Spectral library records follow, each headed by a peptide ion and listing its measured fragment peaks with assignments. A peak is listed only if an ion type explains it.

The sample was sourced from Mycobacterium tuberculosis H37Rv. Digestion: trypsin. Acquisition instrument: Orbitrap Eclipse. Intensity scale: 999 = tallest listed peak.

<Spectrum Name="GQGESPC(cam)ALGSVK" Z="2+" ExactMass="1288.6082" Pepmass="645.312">
<x>129.102 130.085 147.112 169.059 186.086 243.107 274.103 355.121 390.232 416.220 459.737 503.313 574.354 831.428 918.462 1047.495 1104.516</x>
<rel_int>151 68 98 309 463 138 89 106 375 364 125 197 155 999 571 161 680</rel_int>
<ion>"y1-H2O" "y1-NH3" "y1" "b2-NH3" "b2" "b3" "int GES" "b4-NH3" "y4" "y8++" "y9++" "y5" "y6" "y8" "y9" "y10" "y11"</ion>
</Spectrum>
Match confidence: very high

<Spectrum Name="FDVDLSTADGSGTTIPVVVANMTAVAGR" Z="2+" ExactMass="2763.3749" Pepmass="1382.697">
<x>120.081 175.119 197.129 201.123 229.119 232.140 235.108 263.103 296.197 298.141 303.178 316.152 330.130 362.173 375.153 402.247 415.218 443.214 459.184 466.305 473.286 477.199 562.289 574.331 590.281 659.296 677.309 705.374 802.388 819.416 831.390 849.404 890.454 964.424 989.521 1088.589 1187.660 1267.690 1284.711 1397.794 1498.841 1599.895 1656.899 1657.915</x>
<rel_int>25 41 15 41 25 49 21 71 19 14 87 24 57 28 13 50 18 32 19 18 56 87 37 56 50 25 19 34 19 84 22 24 202 19 151 132 21 44 999 75 52 14 27 32</rel_int>
<ion>"immonium F" "y1" "int PV" "int LS" "int DL" "y2" "a2" "b2" "int PVV" "int DLS-H2O" "y3" "int DLS" "int DVD" "b3" "int STAD" "y4" "int VDLS" "int DVDL" "b4-H2O" "int PVVVA" "y5" "b4" "a5" "y6" "b5" "b6-H2O" "b6" "y7" "y8-NH3" "y8" "b8-H2O" "b8" "y9" "b9" "y10" "y11" "y12" "y13-NH3" "y13" "y14" "y15" "y16" "y17" "y17 iso1"</ion>
</Spectrum>
Match confidence: very high

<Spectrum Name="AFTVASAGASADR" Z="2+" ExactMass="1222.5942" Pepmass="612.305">
<x>112.087 120.081 158.092 175.119 191.118 219.113 272.133 302.150 320.163 576.276 647.314 734.343 805.382 904.449 1005.497 1006.503</x>
<rel_int>81 391 141 999 423 203 133 260 157 450 141 551 776 187 183 221</rel_int>
<ion>"immonium R-NH3" "immonium F" "y1-NH3" "y1" "a2" "b2" "y2-H2O" "b3-H2O" "b3" "y6" "y7" "y8" "y9" "y10" "y11" "y11 iso1"</ion>
</Spectrum>
Match confidence: very high

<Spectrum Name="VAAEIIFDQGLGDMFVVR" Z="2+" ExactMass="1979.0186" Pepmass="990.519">
<x>120.081 171.114 175.118 242.151 371.193 385.209 484.283 651.361 823.415 993.519 1121.596 1236.598 1383.683 1384.690</x>
<rel_int>604 397 569 557 557 544 427 669 718 826 553 445 837 999</rel_int>
<ion>"immonium F" "b2" "y1" "b3" "b4" "int AAEI" "b5" "y5" "y7" "y9" "y10" "y11" "y12" "y12 iso1"</ion>
</Spectrum>
Match confidence: very high